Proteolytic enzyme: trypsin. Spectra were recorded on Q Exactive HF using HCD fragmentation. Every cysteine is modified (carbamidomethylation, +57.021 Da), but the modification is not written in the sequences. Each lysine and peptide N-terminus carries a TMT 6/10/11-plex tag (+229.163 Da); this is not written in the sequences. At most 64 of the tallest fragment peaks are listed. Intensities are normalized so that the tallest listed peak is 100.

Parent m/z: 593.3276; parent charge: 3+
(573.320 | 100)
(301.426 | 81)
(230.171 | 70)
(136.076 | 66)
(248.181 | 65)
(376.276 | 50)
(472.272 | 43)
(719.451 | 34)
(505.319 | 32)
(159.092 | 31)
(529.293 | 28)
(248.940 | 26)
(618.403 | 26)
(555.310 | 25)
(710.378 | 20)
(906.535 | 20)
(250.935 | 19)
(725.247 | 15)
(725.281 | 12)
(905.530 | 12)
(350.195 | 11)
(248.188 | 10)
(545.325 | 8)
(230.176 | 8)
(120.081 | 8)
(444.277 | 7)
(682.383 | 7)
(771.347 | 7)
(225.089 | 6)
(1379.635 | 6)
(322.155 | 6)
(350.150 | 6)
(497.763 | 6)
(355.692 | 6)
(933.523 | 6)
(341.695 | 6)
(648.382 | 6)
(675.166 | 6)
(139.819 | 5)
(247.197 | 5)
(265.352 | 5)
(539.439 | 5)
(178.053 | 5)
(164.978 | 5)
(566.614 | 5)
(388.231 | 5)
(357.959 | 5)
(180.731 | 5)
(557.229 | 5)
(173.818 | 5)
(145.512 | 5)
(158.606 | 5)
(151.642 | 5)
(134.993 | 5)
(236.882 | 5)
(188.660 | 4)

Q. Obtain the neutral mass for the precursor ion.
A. 1776.961 Da, the result of (m/z minus 1.00728) times 3.

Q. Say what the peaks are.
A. y1 +K (376.276), y2 +E (505.319), y3 +L (618.403), y4 +T (719.451), y5 +W (905.530), b3 +NGA (472.272), b4 +T (573.320), b5 +H (710.378), b5++ (355.692), b4-H2O (555.310), a3 (444.277), a4 (545.325), a5 (682.383), int(YW-CO) (322.155), int(YW) (350.150), immonium Y (136.076), immonium W (159.092), cleaved tag (230.171)

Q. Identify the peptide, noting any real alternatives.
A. NGATHYWTLEK (99%)

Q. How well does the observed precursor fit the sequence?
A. Error +2.5 ppm vs. calculated m/z 593.3261.

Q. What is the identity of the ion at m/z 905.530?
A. Ion: y5. m/z: 905.530. Corresponds to the last 5 residues (WTLEK), charge 1+.

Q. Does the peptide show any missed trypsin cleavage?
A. No, none.